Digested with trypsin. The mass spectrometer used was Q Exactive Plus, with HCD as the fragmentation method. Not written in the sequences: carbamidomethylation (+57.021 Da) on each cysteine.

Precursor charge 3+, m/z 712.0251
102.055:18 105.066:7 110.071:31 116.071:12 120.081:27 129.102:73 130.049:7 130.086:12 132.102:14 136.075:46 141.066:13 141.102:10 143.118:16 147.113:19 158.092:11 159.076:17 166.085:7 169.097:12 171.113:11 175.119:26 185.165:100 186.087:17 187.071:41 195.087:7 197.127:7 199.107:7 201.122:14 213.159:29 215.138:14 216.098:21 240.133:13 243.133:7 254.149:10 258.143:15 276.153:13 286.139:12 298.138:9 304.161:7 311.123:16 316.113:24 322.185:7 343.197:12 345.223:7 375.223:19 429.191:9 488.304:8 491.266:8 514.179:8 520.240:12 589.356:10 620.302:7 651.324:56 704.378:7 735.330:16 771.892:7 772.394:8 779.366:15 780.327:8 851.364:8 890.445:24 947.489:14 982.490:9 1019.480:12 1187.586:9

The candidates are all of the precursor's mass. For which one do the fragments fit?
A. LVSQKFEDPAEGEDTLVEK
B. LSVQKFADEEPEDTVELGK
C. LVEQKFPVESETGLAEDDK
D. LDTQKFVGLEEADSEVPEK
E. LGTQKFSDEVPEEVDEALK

A

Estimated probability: 0.99
Fragment annotation:
ion	m/z
y1	147.113
y2	276.153
y3	375.223
y4	488.304
y5	589.356
y6	704.378
y8	890.445
y9	1019.480
y11	1187.586
b2	213.159
b8	947.489
b12 2+	651.324
y1-H2O	129.102
y1-NH3	130.086
y2-H2O	258.143
a2	185.165
int(PAE)	298.138
int(EGE)	316.113
int(KFED)	520.240
imm E	102.055
imm F	120.081